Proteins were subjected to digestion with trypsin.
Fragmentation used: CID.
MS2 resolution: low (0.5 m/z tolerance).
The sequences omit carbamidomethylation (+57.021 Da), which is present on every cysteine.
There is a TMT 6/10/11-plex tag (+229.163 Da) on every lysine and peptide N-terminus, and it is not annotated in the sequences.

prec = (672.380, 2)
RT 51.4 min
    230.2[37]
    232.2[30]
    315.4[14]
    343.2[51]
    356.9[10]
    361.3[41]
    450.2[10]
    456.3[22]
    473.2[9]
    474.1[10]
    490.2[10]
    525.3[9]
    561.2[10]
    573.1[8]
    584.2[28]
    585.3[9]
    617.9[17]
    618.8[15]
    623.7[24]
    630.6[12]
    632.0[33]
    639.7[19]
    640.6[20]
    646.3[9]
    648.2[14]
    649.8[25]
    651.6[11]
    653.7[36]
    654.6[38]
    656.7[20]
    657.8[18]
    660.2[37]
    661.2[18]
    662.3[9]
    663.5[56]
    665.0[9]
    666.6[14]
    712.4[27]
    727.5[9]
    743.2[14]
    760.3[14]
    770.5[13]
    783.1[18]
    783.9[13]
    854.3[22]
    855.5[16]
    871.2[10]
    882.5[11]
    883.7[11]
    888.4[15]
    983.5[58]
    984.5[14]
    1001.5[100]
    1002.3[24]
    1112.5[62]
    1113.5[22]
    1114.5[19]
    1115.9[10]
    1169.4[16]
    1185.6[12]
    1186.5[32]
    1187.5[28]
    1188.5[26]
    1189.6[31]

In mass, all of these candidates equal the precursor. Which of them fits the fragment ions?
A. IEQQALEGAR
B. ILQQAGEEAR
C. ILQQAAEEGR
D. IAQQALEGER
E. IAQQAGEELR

ILQQAAEEGR, labeled C.

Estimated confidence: secure
Peak labels: 1001.5 is y9 | 1112.5 is b8 | 983.5 is b7 | 663.5 is parent-H2O++ | 343.2 is b1 | 361.3 is y3 | 632.0 is y6 | 232.2 is y2 | 584.2 is b3 | 712.4 is b4 | 1002.3 is y9 isotope | 854.3 is b6 | 456.3 is b2 | 1113.5 is b8 isotope | 1169.4 is b9 | 888.4 is y8 | 743.2 is y7-NH3 | 760.3 is y7 | 984.5 is b7 isotope | 490.2 is y4 | 561.2 is y5 | 585.3 is b3 isotope